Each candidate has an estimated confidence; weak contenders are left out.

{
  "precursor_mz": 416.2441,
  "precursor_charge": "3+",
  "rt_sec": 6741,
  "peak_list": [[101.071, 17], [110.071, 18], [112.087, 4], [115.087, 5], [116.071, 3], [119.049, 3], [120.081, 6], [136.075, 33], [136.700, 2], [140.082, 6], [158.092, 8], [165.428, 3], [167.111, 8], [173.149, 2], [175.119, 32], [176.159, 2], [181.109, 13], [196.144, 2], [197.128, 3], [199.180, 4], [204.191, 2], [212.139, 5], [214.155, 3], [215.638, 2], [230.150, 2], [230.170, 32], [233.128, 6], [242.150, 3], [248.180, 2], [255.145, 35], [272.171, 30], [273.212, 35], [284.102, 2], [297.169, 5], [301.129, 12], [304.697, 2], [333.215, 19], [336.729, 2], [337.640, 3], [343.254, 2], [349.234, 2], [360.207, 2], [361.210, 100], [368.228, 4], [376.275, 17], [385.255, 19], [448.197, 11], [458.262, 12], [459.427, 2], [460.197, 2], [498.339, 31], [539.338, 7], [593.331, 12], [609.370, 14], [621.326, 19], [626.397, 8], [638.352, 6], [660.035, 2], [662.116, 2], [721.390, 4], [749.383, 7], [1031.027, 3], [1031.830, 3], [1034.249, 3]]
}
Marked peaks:
- 175.119: y(1) +R
- 272.171: y(2) +P
- 385.255: y(3) +L
- 498.339: y(4) +I
- 626.397: y(5) +Q
- 361.210: b(1) +(tmt)-M
- 458.262: b(2) +P
- 621.326: b(3) +Y
- 749.383: b(4) +Q
- 158.092: y(1)-NH3
- 255.145: y(2)-NH3
- 368.228: y(3)-NH3
- 609.370: y(5)-NH3
- 333.215: a(1)
- 593.331: a(3)
- 721.390: a(4)
- 214.155: int(QI-CO)
- 242.150: int(QI)
- 101.071: imm. Q
- 112.087: imm. R-NH3
- 136.075: imm. Y
- 230.170: cleaved tag
Matches:
1. (tmt)-MPYQILPR (confidence 0.99)
Chemical formula: C55[13C]4H96N13[15N]O13S
Error: -0.1 ppm
Share of listed intensity explained: 66%
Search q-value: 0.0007
Measured neutral mass: 1245.710 Da
Order taken from the database: none

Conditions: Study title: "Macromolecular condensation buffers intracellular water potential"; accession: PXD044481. Species sampled: Mus musculus. Sample conditions: material: primary lung fibroblasts; tmt channels: control, hypoosmotic, hyperosmotic, low temperature, high temperature (duplicates) mixed in one run. Proteolysis was carried out with trypsin. Spectra from Q Exactive, fragmentation method HCD.